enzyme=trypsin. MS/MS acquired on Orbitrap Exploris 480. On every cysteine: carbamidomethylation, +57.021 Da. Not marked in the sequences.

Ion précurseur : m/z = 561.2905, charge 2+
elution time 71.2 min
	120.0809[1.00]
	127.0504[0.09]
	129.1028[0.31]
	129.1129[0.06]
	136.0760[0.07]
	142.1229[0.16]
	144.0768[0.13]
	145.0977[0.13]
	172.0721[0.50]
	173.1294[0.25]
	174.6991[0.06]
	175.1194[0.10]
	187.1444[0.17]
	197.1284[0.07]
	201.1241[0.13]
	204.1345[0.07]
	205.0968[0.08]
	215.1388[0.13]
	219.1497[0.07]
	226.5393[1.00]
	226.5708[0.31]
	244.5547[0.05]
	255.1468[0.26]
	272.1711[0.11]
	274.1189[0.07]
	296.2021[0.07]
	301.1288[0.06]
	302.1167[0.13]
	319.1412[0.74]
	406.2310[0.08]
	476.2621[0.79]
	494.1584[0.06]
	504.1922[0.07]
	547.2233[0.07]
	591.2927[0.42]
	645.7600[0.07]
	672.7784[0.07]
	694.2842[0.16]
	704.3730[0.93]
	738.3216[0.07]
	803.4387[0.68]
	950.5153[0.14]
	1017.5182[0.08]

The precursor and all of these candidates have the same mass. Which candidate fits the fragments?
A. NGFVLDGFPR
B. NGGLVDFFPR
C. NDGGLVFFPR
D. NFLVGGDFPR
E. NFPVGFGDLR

Candidate A: NGFVLDGFPR.

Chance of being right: 0.99
Assignments:
y1+ 175.1194
y2+ 272.1711
y4+ 476.2621
y5+ 591.2927
y6+ 704.3730
y7+ 803.4387
y8+ 950.5153
b2+ 172.0721
b3+ 319.1412
y2-NH3+ 255.1468
b3-H2O+ 301.1288
b3-NH3+ 302.1167
a2+ 144.0768
int. GF 205.0968
F immonium 120.0809
R immonium 129.1129